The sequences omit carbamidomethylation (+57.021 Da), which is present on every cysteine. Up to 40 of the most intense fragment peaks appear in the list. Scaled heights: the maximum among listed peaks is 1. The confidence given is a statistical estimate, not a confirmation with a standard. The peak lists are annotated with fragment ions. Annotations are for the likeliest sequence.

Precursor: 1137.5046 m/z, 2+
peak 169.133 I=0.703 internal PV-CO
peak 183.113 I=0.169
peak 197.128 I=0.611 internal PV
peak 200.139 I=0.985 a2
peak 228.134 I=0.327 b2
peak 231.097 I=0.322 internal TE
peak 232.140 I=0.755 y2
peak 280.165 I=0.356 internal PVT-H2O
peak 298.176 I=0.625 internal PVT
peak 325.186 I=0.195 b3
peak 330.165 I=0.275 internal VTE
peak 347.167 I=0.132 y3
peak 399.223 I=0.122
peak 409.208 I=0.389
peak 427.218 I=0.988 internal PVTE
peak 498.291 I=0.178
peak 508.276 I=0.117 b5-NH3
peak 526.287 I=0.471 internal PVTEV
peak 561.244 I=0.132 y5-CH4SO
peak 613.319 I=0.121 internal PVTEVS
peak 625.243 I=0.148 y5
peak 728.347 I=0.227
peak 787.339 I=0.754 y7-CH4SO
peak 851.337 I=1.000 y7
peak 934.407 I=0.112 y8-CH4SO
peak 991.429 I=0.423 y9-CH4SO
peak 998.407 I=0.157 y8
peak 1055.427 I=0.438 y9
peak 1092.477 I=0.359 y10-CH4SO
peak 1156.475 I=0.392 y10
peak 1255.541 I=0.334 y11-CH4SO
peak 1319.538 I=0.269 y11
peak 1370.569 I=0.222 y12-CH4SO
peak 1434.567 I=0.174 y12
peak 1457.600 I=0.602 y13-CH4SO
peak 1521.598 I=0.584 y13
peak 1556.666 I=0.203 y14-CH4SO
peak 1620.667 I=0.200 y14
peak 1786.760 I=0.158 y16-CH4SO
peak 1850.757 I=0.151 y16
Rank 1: NIPVTEVSDYTGFPEMM[Oxidation]DGR, uncertain, 55% or NIPVTEVSDYTGFPEM[Oxidation]MDGR, uncertain, 40%
Source protein: Bifunctional purine biosynthesis protein PurH (purH, B6ENA8); Location: 48-67; Measured neutral mass: 2272.995 Da

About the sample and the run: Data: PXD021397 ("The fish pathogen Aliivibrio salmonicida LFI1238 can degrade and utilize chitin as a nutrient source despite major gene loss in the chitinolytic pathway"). Species: Aliivibrio salmonicida LFI1238. The sample: strain: LFI1238; medium: minimal medium with 1% beta-chitin as sole carbon source; time: mid-exponential phase. The digest was prepared with trypsin. The mass spectrometer used was Q Exactive, with HCD as the fragmentation method.